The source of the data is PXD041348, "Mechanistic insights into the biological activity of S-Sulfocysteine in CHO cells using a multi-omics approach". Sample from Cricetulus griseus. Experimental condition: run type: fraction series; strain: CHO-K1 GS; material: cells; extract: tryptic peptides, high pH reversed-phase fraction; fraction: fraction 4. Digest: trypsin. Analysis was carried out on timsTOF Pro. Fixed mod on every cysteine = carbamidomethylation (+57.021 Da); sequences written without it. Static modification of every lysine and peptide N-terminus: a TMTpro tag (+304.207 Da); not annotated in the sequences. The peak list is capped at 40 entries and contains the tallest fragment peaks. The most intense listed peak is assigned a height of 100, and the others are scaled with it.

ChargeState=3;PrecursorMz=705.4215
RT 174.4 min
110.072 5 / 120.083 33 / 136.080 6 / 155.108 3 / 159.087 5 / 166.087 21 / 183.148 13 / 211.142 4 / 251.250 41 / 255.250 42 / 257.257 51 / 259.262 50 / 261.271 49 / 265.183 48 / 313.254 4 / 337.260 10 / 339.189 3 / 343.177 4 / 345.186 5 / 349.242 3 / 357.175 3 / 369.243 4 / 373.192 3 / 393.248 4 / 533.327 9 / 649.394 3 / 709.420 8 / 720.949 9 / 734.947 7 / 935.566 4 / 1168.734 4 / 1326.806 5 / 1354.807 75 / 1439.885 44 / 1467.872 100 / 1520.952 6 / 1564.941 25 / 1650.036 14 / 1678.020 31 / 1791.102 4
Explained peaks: 1467.872 (b11); 1354.807 (b10); 1439.885 (a11); 120.083 (imm F); 1678.020 (b13); 1564.941 (b12); 166.087 (y1); 1650.036 (a13); 183.148 (internal LP-28); 533.327 (b2); 1326.806 (a10); 1168.734 (b8); 393.248 (b4-17(2+)); 1791.102 (b14); 211.142 (internal LP); 357.175 (internal LGEG); 649.394 (b9(2+))
What it could be:
1) IDLRPVLGEGLPILASF (99%)
Modified residues: only the fixed ones; Elemental formula: C93[13C]7H165N21[15N]2O26; Calculated monoisotopic mass: 2113.2472 Da; Precursor error: -2.1 ppm; Matched intensity: 51%; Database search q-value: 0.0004; Termini: one end was not made by the enzyme; Residues whose order the peaks leave open: I1-D2, L3-G8, A15-S16